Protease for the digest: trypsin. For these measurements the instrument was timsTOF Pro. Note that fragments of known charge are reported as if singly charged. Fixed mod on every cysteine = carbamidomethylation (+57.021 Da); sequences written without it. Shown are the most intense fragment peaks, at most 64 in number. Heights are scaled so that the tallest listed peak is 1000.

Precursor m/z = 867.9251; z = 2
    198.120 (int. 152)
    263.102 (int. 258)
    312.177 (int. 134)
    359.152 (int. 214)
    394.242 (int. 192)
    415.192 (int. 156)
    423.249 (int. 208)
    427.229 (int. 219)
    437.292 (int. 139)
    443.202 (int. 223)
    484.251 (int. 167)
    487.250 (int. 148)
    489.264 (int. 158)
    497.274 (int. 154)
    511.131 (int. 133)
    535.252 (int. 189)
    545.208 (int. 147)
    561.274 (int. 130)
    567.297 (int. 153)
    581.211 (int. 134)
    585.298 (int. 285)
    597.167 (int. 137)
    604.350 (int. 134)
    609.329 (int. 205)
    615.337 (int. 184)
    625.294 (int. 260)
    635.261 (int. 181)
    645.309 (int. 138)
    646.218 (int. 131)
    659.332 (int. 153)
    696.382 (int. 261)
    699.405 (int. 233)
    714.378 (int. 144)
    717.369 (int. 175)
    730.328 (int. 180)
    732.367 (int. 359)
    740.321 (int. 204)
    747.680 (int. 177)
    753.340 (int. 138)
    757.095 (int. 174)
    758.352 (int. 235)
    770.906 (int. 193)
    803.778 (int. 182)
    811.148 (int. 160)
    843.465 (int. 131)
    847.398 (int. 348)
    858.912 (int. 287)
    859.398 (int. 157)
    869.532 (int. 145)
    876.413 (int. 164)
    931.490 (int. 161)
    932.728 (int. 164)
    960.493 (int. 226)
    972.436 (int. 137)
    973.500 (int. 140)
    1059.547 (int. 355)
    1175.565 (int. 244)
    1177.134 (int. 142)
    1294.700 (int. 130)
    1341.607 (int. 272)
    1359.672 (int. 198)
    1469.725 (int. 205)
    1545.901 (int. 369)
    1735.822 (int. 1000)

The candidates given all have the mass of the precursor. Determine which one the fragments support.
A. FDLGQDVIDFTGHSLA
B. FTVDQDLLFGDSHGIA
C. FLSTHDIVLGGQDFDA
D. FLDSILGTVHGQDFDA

Best fit: A
How many b and y ions does each candidate match? 10 for A, 1 for B, 0 for C and 1 for D.

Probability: 99%
Labelled peaks: 263.102 [b2], 415.192 [b4-H2O], 427.229 [y4], 443.202 [internal FTGH], 484.251 [y5], 561.274 [b5], 567.297 [y6-H2O], 585.298 [y6], 732.367 [y7], 758.352 [b14-NH3^2+], 847.398 [y8], 858.912 [precursor-H2O^2+], 859.398 [precursor-NH3^2+], 960.493 [y9], 1059.547 [y10], 1359.672 [y13]